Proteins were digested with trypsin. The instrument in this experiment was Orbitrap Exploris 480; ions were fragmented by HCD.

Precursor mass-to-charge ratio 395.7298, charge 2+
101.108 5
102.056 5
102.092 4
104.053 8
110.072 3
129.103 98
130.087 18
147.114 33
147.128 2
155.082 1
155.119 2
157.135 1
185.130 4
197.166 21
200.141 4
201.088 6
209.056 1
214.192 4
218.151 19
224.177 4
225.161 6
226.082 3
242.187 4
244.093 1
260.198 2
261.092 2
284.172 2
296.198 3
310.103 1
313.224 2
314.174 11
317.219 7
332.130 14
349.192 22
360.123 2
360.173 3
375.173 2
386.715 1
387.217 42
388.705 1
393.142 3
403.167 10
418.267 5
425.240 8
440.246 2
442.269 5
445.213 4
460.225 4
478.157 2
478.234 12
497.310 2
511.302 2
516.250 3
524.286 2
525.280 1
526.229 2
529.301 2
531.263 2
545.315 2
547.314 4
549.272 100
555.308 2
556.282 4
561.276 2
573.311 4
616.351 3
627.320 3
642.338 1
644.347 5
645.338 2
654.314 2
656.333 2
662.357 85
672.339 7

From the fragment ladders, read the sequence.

The neutral mass is 789.445 Da for the 2+ precursor at m/z 395.7298.

Stepping through the y ions from the C-terminus, beginning from water plus a proton (19.018):
y1 147.114: +128.096 = K
y2 218.151: +71.037 = A
y3 349.192: +131.041 = M
y4 478.234: +129.042 = E
y5 549.272: +71.038 = A
y6 662.357: +113.085 = L/I
Intact peptide (MH+) less the final y ion: 128.10 = K

b ladder (N-terminus first), start = proton (1.007):
b2 242.187: +241.180 = a mass that would fit K + L/I
b3 313.224: +71.037 = A
b4 442.269: +129.045 = E
b5 573.311: +131.042 = M
b6 644.347: +71.036 = A
Delta (MH+ - H2O - last b): 128.09 = K

The peptide assignment is KIAEMAK, for which the calculated mass is 789.442 Da. The mass differences alone cannot distinguish L from I.

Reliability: 99%
Peak annotations:
a1	101.108
imm E	102.056
imm M	104.053
y1-18	129.103
y1-17	130.087
y1	147.114
int IA-28	157.135
int IA	185.130
y2-18	200.141
int AE	201.088
a2	214.192
y2	218.151
b2-18	224.177
b2-17	225.161
b2	242.187
int EM	261.092
b3-17	296.198
b3	313.224
int IAE	314.174
int AEM	332.130
y3	349.192
precursor-17^2+	387.217
int AEMA	403.167
b4-17	425.240
b4	442.269
int IAEM	445.213
y4-18	460.225
y4	478.234
y5-18	531.263
a5	545.315
y5	549.272
b5-17	556.282
b5	573.311
a6	616.351
b6-17	627.320
b6	644.347
y6	662.357